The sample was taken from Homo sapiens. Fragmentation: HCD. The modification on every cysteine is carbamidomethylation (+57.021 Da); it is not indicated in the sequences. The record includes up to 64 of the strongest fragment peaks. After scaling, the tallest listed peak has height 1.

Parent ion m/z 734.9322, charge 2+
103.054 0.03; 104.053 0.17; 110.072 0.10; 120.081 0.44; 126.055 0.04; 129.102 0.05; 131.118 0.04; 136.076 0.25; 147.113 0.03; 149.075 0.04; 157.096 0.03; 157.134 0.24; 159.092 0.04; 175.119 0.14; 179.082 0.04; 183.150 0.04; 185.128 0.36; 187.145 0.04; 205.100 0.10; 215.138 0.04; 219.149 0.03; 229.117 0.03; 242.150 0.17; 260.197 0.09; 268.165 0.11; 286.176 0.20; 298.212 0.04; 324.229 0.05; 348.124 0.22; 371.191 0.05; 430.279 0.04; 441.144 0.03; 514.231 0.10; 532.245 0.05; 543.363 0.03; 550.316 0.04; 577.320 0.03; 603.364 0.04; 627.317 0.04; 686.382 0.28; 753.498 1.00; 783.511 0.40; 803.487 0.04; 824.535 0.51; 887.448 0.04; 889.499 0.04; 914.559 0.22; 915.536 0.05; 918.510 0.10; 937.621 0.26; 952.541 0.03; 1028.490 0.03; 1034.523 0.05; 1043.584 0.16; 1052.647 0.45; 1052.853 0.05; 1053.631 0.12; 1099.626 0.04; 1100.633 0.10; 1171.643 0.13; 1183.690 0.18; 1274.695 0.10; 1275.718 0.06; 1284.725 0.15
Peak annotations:
175.12  y1
430.28  y4
543.36  y5
753.50  y7
824.54  y8
937.62  y9
1052.65  y10
1183.69  y11
1284.73  y12
185.13  b2
286.18  b3
532.25  b5
268.17  b3-H2O
514.23  b5-H2O
627.32  b6-H2O
157.13  a2
187.15  int(LT-CO)
215.14  int(LT)
229.12  int(DL)
298.21  int(LLA)
324.23  int(PLL)
348.12  int(TMD)
104.05  imm(M)
Peptide call: ALTMDLAPLLLAAR
Confidence in the match: 0.99
Could also be: none
Molecular formula: C66H117N17O18S
Theoretical neutral mass: 1467.8483 Da
Source protein: UPF0598 protein C8orf82 (C8orf82, Q6P1X6)
Position in protein: 201-214
Species: Homo sapiens
Measured neutral mass: 1467.850 Da